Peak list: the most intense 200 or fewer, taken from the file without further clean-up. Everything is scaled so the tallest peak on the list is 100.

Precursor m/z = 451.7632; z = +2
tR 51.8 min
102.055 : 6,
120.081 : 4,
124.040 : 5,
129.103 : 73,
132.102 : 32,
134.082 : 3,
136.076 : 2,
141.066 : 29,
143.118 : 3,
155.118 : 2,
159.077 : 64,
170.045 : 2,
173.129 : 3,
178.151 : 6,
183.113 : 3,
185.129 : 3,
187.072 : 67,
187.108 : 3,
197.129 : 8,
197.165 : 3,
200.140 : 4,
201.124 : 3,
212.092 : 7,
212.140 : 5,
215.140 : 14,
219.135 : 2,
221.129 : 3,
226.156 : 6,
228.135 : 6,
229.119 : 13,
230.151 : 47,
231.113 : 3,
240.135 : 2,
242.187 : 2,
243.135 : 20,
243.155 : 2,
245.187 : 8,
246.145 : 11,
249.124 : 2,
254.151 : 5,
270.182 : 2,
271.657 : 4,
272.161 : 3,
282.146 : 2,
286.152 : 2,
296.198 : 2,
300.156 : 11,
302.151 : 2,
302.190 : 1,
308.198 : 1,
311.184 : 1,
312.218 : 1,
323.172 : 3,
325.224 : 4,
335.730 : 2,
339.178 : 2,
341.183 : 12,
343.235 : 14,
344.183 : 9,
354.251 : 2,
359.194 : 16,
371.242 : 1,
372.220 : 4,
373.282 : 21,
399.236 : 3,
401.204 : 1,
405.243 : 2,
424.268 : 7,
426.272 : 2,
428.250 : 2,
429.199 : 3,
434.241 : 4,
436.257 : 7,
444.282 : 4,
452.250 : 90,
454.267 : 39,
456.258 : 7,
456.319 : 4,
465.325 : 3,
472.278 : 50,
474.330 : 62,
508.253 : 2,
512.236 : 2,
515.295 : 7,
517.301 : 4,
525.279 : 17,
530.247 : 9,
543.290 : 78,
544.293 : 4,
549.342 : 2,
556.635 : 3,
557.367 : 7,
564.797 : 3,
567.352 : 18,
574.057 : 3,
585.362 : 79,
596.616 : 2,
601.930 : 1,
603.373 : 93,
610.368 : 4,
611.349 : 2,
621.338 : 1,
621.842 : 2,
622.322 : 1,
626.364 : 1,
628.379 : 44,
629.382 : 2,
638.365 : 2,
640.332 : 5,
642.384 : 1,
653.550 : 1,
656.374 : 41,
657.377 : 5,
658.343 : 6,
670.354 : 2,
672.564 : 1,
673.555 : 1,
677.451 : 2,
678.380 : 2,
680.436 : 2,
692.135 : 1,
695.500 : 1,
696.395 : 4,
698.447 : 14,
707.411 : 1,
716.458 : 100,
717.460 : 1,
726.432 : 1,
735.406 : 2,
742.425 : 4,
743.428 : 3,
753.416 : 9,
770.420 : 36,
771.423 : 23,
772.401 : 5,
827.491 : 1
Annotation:
mz,ion
132.102,y1 +I
245.187,y2 +L
373.282,y3 +K
474.330,y4 +T
603.373,y5 +E
302.190,y5^2+
716.458,y6 +I
187.072,b2 +GE
300.156,b3 +I
429.199,b4 +E
530.247,b5 +T
658.343,b6 +K
456.319,y4-H2O
585.362,y5-H2O
698.447,y6-H2O
827.491,y7-H2O
282.146,b3-H2O
512.236,b5-H2O
640.332,b6-H2O
753.416,b7-H2O
159.077,a2
401.204,a4
212.140,internal TK-H2O
215.140,internal EI-CO
230.151,internal TK
242.187,internal KL
243.135,internal EI
325.224,internal TKL-H2O
341.183,internal ETK-H2O
343.235,internal TKL
344.183,internal IET
359.194,internal ETK
472.278,internal IETK
102.055,Imm-E
717.460,y6 isotope
Best candidate: GEIETKLI [firm, 99%]
PTMs: none | Calculated mass: 901.5120 Da | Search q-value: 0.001 | Taxon: Homo sapiens | Stretches of unproven order: G1-E2

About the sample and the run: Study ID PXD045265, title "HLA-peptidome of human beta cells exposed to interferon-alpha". Taxonomy: Homo sapiens. The sample: strain: ECN90 beta-cell line; material: pancreatic beta cells; treatment: interferon-alpha; fraction: odd HPLC fractions pool. Which protease was used? None; the peptides were measured undigested. Mass spectrometer: Q Exactive HF.